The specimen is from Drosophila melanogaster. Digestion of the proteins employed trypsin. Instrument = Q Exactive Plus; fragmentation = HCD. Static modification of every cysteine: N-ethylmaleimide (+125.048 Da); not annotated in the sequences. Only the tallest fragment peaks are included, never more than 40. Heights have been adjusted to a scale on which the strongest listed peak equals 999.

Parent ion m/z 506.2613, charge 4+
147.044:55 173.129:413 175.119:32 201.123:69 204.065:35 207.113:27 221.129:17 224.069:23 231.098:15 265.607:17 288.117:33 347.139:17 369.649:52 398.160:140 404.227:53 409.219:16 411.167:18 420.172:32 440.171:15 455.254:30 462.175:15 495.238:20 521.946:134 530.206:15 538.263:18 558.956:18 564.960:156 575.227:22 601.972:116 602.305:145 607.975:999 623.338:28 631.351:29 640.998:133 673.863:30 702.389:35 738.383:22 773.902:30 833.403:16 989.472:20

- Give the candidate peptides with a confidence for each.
  TVEEAETARLDRIESFR, 99%

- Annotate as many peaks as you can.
  a(2) 173.129
y(1) 175.119
b(2) 201.123
int ET 231.098
y(6)(2+) 404.227
y(3) 409.219
y(11)(3+) 455.254
y(13)(3+) 521.946
y(4) 538.263
y(14)(3+) 564.960
y(15)(3+) 607.975
y(10)-NH3(2+) 623.338
y(16)(3+) 640.998
y(11)-NH3(2+) 673.863
y(12)-NH3(2+) 738.383
y(13)-NH3(2+) 773.902

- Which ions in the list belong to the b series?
  b2.

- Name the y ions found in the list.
  y1, y3, y4, y6, y11, y13, y14, y15 and y16.

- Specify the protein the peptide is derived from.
  Without children, isoform B (woc, A8JRE3), residues 627 to 643.